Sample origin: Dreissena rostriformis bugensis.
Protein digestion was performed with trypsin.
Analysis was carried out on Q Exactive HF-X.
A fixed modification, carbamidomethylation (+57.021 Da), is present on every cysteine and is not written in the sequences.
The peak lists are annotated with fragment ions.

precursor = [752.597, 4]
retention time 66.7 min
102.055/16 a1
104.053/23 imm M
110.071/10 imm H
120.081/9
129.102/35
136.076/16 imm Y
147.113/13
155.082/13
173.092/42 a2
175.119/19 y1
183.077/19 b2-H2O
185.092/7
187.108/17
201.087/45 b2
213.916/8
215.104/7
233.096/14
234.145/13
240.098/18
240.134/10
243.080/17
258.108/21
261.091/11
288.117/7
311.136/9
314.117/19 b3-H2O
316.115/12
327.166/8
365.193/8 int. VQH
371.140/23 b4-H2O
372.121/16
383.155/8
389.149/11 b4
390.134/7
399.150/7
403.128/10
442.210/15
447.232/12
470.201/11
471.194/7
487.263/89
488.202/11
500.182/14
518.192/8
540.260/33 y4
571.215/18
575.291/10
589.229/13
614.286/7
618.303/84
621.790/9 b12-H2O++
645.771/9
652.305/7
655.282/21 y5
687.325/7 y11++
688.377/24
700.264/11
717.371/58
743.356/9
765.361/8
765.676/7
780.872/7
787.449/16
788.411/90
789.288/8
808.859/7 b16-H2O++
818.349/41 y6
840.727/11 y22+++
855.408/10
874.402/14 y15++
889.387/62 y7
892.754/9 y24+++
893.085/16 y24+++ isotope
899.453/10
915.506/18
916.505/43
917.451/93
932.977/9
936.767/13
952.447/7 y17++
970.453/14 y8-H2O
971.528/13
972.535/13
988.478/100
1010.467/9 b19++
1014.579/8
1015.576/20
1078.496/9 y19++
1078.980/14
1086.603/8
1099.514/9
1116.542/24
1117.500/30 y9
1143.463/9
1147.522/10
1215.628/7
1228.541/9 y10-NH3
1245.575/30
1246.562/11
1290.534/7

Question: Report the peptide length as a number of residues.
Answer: Length: 27 residues.

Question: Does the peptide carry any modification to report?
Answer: Negative.

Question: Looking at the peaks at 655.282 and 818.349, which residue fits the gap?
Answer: The gap is 163.067, which matches tyrosine (Y), residue mass 163.063.

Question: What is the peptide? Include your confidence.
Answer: EAMGVVQHHDGVSGTEKQEVAYDYAMR
Match probability: 0.99
Likely also present: TADEAVQVIQSGQR/2 at m/z 751.38, with 288.117 (b3); 447.232 (y4); 488.202 (b5); 575.291 (y5); 688.377 (y6); 915.506 (y8)